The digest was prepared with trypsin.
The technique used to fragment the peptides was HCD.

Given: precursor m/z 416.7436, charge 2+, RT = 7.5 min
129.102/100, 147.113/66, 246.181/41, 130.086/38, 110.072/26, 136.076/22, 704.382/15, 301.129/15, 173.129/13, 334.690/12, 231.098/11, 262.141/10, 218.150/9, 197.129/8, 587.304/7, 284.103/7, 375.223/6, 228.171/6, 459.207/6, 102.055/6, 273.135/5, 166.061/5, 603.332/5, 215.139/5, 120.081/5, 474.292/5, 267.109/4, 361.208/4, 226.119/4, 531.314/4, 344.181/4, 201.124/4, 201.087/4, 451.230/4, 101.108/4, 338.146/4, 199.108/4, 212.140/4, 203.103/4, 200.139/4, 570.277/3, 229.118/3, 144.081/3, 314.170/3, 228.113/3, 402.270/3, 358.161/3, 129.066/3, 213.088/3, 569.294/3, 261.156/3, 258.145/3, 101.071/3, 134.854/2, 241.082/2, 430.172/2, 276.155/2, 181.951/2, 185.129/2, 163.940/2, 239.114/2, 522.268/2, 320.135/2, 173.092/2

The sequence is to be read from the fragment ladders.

Precursor: m/z 416.7436; charge: 2+; neutral mass: 831.473 Da.

Here is the y series, read from the C-terminus and starting from water plus a proton (19.018):
y1 147.113: +128.095 = K
y2 246.181: +99.068 = V
y3 361.208: +115.027 = D
y4 474.292: +113.084 = L/I
y5 603.332: +129.040 = E
y6 704.382: +101.050 = T
Final y -> MH+: 128.10 = K

matched_peptide = KTELDVK; calculated_mass = 831.470 Da. The masses do not tell L from I, so that choice is not read from the ladders.

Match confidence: near certain
Annotation: 129.102 is y(1)-H2O, 147.113 is y(1), 246.181 is y(2), 130.086 is y(1)-NH3, 704.382 is y(6), 587.304 is b(5), 228.171 is y(2)-H2O, 459.207 is int(TELD), 102.055 is E immonium, 603.332 is y(5), 474.292 is y(4), 361.208 is y(3), 344.181 is y(3)-NH3, 101.108 is a(1), 212.140 is b(2)-H2O, 570.277 is b(5)-NH3, 358.161 is int(ELD), 569.294 is b(5)-H2O